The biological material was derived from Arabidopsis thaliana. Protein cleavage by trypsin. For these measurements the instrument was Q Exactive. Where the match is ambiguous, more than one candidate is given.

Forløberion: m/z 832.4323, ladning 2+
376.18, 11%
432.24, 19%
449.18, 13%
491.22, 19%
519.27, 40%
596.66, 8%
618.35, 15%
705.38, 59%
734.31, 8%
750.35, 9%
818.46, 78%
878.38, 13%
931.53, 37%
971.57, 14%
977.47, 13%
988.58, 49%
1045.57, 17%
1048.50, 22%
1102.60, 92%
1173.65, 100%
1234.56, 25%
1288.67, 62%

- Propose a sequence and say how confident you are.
  FDIDANGILSVSAVDK (confidence 99%)

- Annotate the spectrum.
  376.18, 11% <b3>
432.24, 19% <y4>
449.18, 13% <none>
491.22, 19% <b4>
519.27, 40% <y5>
596.66, 8% <none>
618.35, 15% <y6>
705.38, 59% <y7>
734.31, 8% <none>
750.35, 9% <none>
818.46, 78% <y8>
878.38, 13% <none>
931.53, 37% <none>
971.57, 14% <none>
977.47, 13% <none>
988.58, 49% <y10>
1045.57, 17% <none>
1048.50, 22% <none>
1102.60, 92% <y11>
1173.65, 100% <y12>
1234.56, 25% <none>
1288.67, 62% <y13>

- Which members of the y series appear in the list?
  y4, y5, y6, y7, y8, y10, y11, y12 and y13.

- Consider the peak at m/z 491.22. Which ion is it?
  The ion b4 gives the peak at m/z 491.22; it corresponds to the first 4 residues (FDID), charge 1+.

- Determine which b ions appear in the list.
  b3 and b4.

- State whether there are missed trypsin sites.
  None were missed.